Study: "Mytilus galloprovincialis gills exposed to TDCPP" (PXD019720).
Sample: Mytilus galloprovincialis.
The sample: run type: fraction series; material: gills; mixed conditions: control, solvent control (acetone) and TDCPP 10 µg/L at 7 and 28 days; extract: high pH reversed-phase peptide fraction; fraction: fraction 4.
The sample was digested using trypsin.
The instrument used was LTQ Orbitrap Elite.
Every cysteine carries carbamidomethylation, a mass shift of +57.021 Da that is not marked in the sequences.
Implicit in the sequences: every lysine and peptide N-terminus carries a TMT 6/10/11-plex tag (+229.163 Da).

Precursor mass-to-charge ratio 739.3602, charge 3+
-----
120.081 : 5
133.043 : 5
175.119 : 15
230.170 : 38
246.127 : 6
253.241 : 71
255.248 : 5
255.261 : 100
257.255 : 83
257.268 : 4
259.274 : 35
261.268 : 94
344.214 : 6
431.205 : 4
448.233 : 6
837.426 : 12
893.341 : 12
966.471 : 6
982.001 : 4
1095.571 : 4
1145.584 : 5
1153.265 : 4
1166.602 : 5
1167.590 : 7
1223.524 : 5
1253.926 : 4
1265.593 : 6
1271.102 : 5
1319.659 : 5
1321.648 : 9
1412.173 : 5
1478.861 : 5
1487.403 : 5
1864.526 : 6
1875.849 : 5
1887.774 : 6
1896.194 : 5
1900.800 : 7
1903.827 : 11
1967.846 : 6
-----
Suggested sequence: NCNCDKEFLECLR (probable)
Modifications: only the fixed ones | Molecular formula: C86[13C]8H152N24[15N]2O29S3 | Intensity explained: 17% | Measured neutral mass: 2215.059 Da | Order taken from the database: C2-D5, F8-E10, C11-L12
Annotation: 120.08 imm F | 133.04 imm C(cam) | 175.12 y1 | 230.17 whole tag | 344.21 b1 | 431.21 y3-NH3 | 448.23 y3 | 837.43 y6 | 893.34 b5 | 966.47 y7